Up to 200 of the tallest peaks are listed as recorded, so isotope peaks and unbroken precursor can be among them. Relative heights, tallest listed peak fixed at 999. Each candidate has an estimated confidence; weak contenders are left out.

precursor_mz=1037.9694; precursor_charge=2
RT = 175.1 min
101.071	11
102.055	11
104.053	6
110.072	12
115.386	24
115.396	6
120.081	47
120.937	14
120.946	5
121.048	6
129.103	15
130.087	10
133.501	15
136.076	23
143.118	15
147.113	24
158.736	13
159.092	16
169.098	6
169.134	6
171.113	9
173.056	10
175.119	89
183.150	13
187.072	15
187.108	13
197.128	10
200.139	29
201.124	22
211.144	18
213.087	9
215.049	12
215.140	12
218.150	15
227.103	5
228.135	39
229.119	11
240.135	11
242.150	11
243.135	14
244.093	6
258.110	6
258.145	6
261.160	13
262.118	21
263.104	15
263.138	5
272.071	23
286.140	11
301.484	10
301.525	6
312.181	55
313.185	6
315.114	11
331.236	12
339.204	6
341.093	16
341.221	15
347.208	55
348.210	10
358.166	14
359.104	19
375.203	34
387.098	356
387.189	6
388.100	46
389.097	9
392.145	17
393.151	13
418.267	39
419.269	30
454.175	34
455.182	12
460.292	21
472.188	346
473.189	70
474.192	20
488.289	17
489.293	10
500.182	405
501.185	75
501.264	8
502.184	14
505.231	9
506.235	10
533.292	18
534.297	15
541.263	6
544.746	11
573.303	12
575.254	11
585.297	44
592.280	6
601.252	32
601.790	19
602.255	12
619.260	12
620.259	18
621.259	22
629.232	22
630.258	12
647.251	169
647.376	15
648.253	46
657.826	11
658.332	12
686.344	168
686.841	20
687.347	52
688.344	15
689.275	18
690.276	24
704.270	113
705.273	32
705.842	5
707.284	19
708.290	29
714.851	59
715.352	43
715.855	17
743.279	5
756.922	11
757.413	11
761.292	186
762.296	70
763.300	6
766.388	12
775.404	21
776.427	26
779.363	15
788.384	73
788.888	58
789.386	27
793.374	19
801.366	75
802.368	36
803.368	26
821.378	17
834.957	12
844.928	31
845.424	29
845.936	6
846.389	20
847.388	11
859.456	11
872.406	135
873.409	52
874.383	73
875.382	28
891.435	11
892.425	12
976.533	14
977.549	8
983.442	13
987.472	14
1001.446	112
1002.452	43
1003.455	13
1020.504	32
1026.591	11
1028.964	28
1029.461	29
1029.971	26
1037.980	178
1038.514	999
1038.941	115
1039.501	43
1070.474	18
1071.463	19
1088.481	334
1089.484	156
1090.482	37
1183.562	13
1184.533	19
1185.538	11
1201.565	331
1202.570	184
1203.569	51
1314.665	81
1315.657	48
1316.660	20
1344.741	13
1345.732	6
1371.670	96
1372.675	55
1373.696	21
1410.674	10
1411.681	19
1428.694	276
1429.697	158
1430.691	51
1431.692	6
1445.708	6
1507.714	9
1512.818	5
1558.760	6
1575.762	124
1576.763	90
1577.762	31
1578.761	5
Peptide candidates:
#1 C(pyrocam)AGDIFGGILSEADTLC(cam)HR | 75%
Matched peaks: immonium E at 102.055, immonium H at 110.072, immonium F at 120.081, internal GI-CO at 143.118, internal GI at 171.113, internal GD at 173.056, y1 at 175.119, internal AD at 187.072, internal TL-H2O at 197.128, internal LS at 201.124, b2 at 215.049, internal TL at 215.140, internal GGI at 228.135, internal DI at 229.119, internal AGD at 244.093, internal IF at 261.160, internal FGG at 262.118, b3 at 272.071, internal GDI at 286.140, y2 at 312.181, y2 iso1 at 313.185, internal GGIL at 341.221, a4 at 359.104, internal IFGG at 375.203, b4 at 387.098, b4 iso1 at 388.100, a5 at 472.188, a5 iso1 at 473.189, a5 iso2 at 474.192, b5 at 500.182, b5 iso1 at 501.185, b5 iso2 at 502.184, y9²⁺ at 544.746, y4 at 585.297, y10-H2O²⁺ at 592.280, a6 at 619.260, b6 at 647.251, b6 iso1 at 648.253, y11²⁺ at 657.826, y11²⁺ iso1 at 658.332, y5 at 686.344, y5 iso1 at 687.347, b7 at 704.270, b7 iso1 at 705.273, y13-H2O²⁺ at 705.842, y13²⁺ at 714.851, y13²⁺ iso1 at 715.352, y13²⁺ iso2 at 715.855, b8-H2O at 743.279, b8 at 761.292, b8 iso1 at 762.296, b8 iso2 at 763.300, y14²⁺ at 788.384, y14²⁺ iso1 at 788.888, y14²⁺ iso2 at 789.386, y6 at 801.366, y6 iso1 at 802.368, y6 iso2 at 803.368, y15²⁺ at 844.928, y15²⁺ iso1 at 845.424, a9 at 846.389, a9 iso1 at 847.388, y7 at 872.406, y7 iso1 at 873.409, b9 at 874.383, b9 iso1 at 875.382, y8-H2O at 983.442, y8 at 1001.446, y8 iso1 at 1002.452, y8 iso2 at 1003.455, parent-H2O²⁺ at 1028.964, parent-H2O²⁺ iso1 at 1029.461, parent-H2O²⁺ iso2 at 1029.971, y9-H2O at 1070.474, y9-NH3 at 1071.463, y9 at 1088.481, y9 iso1 at 1089.484, y9 iso2 at 1090.482, y10-H2O at 1183.562, y10-NH3 at 1184.533, y10-NH3 iso1 at 1185.538, y10 at 1201.565, y10 iso1 at 1202.570, y10 iso2 at 1203.569, y12 at 1371.670, y12 iso1 at 1372.675, y13-H2O at 1410.674, y13 at 1428.694, y13 iso1 at 1429.697, y13 iso2 at 1430.691, y13 iso3 at 1431.692, y14 at 1575.762, y14 iso1 at 1576.763, y14 iso2 at 1577.762, y14 iso3 at 1578.761

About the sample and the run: Experimental condition: organism: Gallus gallus; fraction: high-pH fraction 7. Proteolytic enzyme: trypsin. The mass spectrometer used was Q Exactive, with HCD as the fragmentation method.